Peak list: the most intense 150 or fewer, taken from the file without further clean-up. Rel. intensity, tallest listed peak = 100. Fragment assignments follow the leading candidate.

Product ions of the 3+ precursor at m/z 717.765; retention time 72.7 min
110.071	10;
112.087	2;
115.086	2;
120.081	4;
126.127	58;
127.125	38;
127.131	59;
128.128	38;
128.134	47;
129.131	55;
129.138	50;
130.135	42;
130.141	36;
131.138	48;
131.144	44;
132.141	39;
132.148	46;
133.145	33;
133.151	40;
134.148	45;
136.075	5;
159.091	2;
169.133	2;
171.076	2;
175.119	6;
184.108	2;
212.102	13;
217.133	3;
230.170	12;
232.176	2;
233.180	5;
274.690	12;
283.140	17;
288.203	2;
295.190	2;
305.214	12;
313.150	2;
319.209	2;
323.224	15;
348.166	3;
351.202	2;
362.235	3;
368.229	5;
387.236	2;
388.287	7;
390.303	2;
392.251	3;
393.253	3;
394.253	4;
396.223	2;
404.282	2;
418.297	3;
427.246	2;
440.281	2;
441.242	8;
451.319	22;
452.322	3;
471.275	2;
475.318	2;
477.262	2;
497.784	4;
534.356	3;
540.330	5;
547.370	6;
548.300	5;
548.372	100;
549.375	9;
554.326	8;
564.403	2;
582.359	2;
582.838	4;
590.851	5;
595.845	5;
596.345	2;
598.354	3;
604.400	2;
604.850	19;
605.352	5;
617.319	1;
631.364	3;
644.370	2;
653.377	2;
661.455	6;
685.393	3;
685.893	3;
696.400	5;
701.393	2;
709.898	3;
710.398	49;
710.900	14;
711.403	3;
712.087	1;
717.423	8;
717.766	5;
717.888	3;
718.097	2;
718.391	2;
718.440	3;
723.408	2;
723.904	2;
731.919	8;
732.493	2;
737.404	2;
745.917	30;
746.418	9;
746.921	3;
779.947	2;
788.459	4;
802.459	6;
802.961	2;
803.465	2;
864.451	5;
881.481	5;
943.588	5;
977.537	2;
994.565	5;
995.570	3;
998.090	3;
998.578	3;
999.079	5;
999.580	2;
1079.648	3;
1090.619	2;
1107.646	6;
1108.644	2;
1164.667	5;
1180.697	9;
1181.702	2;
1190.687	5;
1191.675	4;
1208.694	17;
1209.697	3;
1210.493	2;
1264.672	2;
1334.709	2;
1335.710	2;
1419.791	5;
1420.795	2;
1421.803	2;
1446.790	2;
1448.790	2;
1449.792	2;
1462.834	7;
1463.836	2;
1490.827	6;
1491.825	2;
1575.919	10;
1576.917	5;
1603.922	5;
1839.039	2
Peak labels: 548.372: y(2); 127.131: tag reporter; 126.127: tag reporter; 129.131: tag reporter; 129.138: tag reporter; 710.398: b(9)^2+; 131.138: tag reporter; 128.134: tag reporter; 132.148: tag reporter; 134.148: tag reporter; 131.144: tag reporter; 130.135: tag reporter; 133.151: tag reporter; 132.141: tag reporter; 128.128: tag reporter; 127.125: tag reporter; 130.141: tag reporter; 133.145: tag reporter; 745.917: b(10)^2+; 451.319: y(1); 604.850: b(7)^2+; 283.140: int(PNA); 1208.694: b(7); 710.900: b(9)^2+ 13C; 212.102: int(PN); 274.690: y(2)^2+; 305.214: tag ion; 1575.919: a(11); 549.375: y(2) 13C; 746.418: b(10)^2+ 13C; 1180.697: a(7); 554.326: b(6)^2+; 441.242: b(4)^2+; 1462.834: a(10); 802.459: b(11)^2+; 661.455: y(3); 1107.646: b(6); 1490.827: b(10); 717.766: p^3+; 1190.687: b(7)-18; 943.588: y(6); 1603.922: b(11); 595.845: b(7)-18^2+; 605.352: b(7)^2+ 13C; 1576.917: a(11) 13C; 136.075: imm Y; 1419.791: b(9); 864.451: b(4)-17; 994.565: b(5); 881.481: b(4); 497.784: b(5)^2+; 1191.675: b(7)-17; 711.403: b(9)^2+ 13C2; 1209.697: b(7) 13C; 452.322: y(1) 13C; 746.921: b(10)^2+ 13C2; 1079.648: a(6); 995.570: b(5) 13C; 653.377: b(8)^2+; 596.345: b(7)-18^2+ 13C; 802.961: b(11)^2+ 13C; 977.537: b(5)-17; 701.393: b(9)-18^2+; 1420.795: b(9) 13C; 737.404: b(10)-17^2+; 396.223: int(PNAI); 1421.803: b(9) 13C2; 1108.644: b(6) 13C; 1090.619: b(6)-17; 1181.702: a(7) 13C; 644.370: b(8)-18^2+; 803.465: b(11)^2+ 13C2; 1491.825: b(10) 13C; 732.493: y(4); 718.097: p^3+ 13C; 1463.836: a(10) 13C; 313.150: int(TPN); 112.087: imm R-17; 295.190: b(2)^2+; 184.108: int(PN-28); 712.087: p-17^3+
Suggested sequence: (+304.21)-QRYEILTPNAIPK(+304.21)
Probability correct: 99%
Molecular formula: C86[13C]14H165N21[15N]4O26
Theoretical neutral mass: 2150.2709 Da
Share of listed intensity explained: 84%
Bonds covered: 10 of 12
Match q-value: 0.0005
Observed mass: 2150.273 Da
Residues whose order the peaks leave open: Q1-R2, Y3-E4

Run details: Sample organism: Homo sapiens. The peptides result from digestion with trypsin. Peptides were fragmented with HCD and the spectra were recorded on Orbitrap Exploris 480.